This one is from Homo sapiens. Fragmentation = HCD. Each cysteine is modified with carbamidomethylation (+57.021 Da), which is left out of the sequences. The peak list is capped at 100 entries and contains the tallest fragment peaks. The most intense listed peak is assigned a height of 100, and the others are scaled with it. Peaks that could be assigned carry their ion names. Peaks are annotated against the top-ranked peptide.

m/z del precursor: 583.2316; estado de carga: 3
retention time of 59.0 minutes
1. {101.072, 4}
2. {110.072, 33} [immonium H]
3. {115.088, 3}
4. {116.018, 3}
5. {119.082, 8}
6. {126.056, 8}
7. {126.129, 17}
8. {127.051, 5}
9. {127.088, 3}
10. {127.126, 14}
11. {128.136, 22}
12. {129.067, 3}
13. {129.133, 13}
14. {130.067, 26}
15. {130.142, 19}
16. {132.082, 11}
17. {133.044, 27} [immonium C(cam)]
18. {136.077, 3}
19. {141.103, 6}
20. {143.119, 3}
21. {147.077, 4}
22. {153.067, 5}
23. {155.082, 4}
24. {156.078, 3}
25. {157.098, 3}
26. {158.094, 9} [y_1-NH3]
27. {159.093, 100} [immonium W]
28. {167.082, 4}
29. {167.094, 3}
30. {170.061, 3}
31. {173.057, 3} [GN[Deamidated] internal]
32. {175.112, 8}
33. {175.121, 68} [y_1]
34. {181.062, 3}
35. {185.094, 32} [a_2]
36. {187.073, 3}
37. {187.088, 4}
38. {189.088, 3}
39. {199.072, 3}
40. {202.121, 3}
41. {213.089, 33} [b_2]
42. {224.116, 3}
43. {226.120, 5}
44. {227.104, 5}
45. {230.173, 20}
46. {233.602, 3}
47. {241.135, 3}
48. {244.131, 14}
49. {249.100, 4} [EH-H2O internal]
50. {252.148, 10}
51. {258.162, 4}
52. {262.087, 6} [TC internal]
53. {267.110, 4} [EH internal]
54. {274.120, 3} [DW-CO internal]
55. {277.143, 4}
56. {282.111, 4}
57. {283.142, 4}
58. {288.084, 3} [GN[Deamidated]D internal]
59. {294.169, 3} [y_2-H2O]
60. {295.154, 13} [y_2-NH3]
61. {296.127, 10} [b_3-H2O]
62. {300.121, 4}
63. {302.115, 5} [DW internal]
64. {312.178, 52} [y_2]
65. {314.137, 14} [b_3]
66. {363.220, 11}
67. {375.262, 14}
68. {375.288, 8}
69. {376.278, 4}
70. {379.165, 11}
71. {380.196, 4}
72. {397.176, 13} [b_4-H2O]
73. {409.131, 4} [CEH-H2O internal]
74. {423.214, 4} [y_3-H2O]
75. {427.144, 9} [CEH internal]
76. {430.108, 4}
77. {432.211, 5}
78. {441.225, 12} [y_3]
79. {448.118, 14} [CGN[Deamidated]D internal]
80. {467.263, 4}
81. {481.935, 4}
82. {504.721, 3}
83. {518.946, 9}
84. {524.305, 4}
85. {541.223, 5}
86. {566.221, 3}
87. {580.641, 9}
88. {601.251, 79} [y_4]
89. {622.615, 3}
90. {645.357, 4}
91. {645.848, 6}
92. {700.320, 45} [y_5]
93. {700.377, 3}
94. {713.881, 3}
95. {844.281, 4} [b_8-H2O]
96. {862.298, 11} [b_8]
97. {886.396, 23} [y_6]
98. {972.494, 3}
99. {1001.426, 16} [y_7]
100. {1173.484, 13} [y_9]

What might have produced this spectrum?
- PDTTCGN[Deamidated]DWVCEHR | near certain, 99%

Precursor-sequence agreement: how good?
Using the theoretical m/z of 583.2315, one obtains an error of +0.2 ppm.

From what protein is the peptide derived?
Pancreatic alpha-amylase (AMY2A, P04746), residues 389 to 402 (shared; other genes: 4).